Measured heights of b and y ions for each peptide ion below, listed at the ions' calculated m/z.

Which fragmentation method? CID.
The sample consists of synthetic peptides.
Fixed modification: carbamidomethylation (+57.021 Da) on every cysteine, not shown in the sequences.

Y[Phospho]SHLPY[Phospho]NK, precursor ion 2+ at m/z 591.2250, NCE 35
• (261.156;3) y2
• (331.069;3) b2
• (426.194;37) y6^2
• (461.151;2) b6^2
• (468.128;31) b3
• (469.710;11) y7^2
• (504.185;5) y3
• (518.172;11) b7^2
• (581.212;100) b4
• (601.238;95) y4
• (678.265;5) b5
• (714.322;25) y5
• (851.381;2) y6
• (921.294;9) b6
• (938.413;1) y7
• (1035.337;10) b7

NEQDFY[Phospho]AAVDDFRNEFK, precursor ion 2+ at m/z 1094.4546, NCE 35
• (372.151;2) b3
• (423.224;2) y3
• (487.178;12) b4
• (537.267;13) y4
• (585.283;4) y9^2
• (620.801;4) y10^2
• (634.247;18) b5
• (656.320;4) y11^2
• (693.368;15) y5
• (777.835;6) y12^2
• (826.325;3) b13^2
• (840.436;87) y6
• (851.369;52) y13^2
• (877.276;17) b6
• (883.346;8) b14^2
• (908.883;36) y14^2
• (948.313;22) b7
• (955.463;100) y7
• (972.912;15) y15^2
• (1019.351;24) b8
• (1021.402;42) b16^2
• (1037.433;27) y16^2
• (1070.490;91) y8
• (1118.419;16) b9
• (1169.559;42) y9
• (1233.446;23) b10
• (1240.596;47) y10
• (1311.633;46) y11
• (1348.473;19) b11
• (1495.541;1) b12
• (1554.662;31) y12
• (1651.642;11) b13
• (1701.731;17) y13
• (1765.685;6) b14
• (1816.758;5) y14
• (1894.728;19) b15
• (1944.816;2) y15

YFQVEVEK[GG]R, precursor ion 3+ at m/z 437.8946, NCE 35
• (175.119;9) y1
• (209.132;8) y2^2
• (273.653;6) y3^2
• (311.139;57) b2
• (323.188;58) y4^2
• (387.709;11) y5^2
• (417.257;52) y2
• (439.198;3) b3
• (501.272;100) y7^2
• (538.266;28) b4
• (546.299;88) y3
• (569.282;3) b8^2
• (574.807;60) y8^2
• (645.368;59) y4
• (667.309;45) b5
• (766.377;9) b6
• (774.410;13) y5
• (873.479;5) y6
• (895.420;3) b7